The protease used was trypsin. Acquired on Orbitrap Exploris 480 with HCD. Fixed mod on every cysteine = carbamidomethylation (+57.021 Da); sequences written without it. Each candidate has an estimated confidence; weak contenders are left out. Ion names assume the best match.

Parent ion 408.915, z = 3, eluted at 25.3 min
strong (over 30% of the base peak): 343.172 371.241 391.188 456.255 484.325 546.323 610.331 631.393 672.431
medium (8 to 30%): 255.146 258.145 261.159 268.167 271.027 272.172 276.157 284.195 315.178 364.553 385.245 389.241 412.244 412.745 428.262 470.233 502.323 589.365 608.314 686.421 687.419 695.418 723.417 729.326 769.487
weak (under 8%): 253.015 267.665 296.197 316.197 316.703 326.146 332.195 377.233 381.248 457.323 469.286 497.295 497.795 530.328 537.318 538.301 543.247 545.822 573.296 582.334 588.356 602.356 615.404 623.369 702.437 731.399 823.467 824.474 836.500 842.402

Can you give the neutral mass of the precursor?
1223.723 Da, from (m/z − 1.00728) × 3.

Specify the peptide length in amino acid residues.
The peptide is 11 residues long.

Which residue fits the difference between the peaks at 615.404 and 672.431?
With a residue mass of 57.021, glycine (G) matches the gap of 57.027.

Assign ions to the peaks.
y2 276.157; y3 389.241; y4 502.323; y5 615.404; y6 672.431; y7 769.487; y7++ 385.245; b3 343.172; b4 456.255; b6 610.331; b7 723.417; b8 836.500; y2-H2O 258.145; y9-NH3++ 497.795; b3-NH3 326.146; a3 315.178; a4 428.262; a6 582.334; a7 695.418; internal LPG 268.167; internal GLL 284.195; internal LPGL 381.248

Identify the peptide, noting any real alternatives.
RGELPGLLLEK - 99%